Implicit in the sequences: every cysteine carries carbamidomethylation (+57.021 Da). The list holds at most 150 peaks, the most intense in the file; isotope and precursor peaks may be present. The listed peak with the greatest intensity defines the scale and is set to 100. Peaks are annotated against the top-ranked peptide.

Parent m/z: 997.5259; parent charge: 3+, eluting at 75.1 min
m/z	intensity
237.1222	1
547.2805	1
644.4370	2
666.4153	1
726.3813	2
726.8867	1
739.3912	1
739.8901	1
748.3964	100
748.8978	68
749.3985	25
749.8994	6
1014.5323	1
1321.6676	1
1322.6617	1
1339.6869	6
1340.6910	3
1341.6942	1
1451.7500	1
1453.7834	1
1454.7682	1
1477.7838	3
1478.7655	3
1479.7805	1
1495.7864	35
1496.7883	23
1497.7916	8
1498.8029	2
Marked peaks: nothing assigned
Proposed sequence: no peptide assigned

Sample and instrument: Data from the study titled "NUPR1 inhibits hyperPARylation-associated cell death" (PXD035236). Biological source: Homo sapiens. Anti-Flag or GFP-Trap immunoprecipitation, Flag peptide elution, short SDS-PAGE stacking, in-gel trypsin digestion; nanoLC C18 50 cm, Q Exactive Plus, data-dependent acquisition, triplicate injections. The protease used was trypsin. Instrument: Q Exactive Plus; fragmentation: HCD.